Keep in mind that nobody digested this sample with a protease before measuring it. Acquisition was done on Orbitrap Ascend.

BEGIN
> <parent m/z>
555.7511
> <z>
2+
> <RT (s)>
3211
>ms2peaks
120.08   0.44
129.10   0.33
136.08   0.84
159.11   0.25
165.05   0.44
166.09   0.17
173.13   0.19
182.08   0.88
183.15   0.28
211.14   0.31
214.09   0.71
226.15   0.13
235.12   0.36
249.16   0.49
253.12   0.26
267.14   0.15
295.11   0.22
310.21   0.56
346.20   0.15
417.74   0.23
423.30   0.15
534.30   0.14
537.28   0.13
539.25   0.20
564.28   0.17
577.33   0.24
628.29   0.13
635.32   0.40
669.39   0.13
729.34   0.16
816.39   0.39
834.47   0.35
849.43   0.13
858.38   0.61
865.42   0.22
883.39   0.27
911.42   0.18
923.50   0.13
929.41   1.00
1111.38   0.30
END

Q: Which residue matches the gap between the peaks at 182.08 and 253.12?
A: They sit 71.04 apart, and that matches alanine (A) (residue mass 71.04).

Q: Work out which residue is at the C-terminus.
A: That is tyrosine (Y).

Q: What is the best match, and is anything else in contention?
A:
1. FM(ox)PHVTEAY [99%]

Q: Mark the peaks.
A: b8+ 929.41, y1+ 182.08, Imm-Y 136.08, b7+ 858.38, Imm-F 120.08, internal PHVTEA 635.32, y7+ 816.39, y2+ 253.12, b2+ 295.11, b8-CH4SO+ 865.42, b8-H2O+ 911.42, internal PHVTE 564.28, b6+ 729.34, b5+ 628.29

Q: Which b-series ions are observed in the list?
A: b2, b5, b6, b7 and b8.